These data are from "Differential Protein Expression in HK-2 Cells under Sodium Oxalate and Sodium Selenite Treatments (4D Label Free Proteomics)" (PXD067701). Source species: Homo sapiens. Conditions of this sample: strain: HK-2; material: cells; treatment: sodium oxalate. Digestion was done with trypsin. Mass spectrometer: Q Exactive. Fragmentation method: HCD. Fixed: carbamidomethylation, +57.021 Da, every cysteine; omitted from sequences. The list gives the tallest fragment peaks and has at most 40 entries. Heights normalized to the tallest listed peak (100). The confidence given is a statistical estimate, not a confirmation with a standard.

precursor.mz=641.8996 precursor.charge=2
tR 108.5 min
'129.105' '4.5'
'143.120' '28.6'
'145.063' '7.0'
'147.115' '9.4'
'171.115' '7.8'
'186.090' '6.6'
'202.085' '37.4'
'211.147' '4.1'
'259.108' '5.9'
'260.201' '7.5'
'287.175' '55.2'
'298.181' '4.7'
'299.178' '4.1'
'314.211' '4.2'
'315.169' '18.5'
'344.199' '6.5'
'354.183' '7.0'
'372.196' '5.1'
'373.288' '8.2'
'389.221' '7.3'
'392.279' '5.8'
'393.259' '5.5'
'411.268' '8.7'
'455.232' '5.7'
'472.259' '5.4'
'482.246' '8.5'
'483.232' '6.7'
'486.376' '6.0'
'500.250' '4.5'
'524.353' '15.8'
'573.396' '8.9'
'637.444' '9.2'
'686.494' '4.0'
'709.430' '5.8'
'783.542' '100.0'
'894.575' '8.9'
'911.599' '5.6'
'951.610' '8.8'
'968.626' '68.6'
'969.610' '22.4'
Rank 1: NSLEKILPQLK [85%]
Mods: none
Molecular formula: C58H103N15O17
Theoretical neutral mass: 1281.7656 Da
Backbone bonds with an ion: 4 of 10
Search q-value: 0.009
From protein: Interferon-induced protein with tetratricopeptide repeats 3 (IFIT3, O14879)
Marked peaks:
147.115 y1
260.201 y2
968.626 y8
202.085 b2
315.169 b3
129.105 y1-H2O
287.175 a3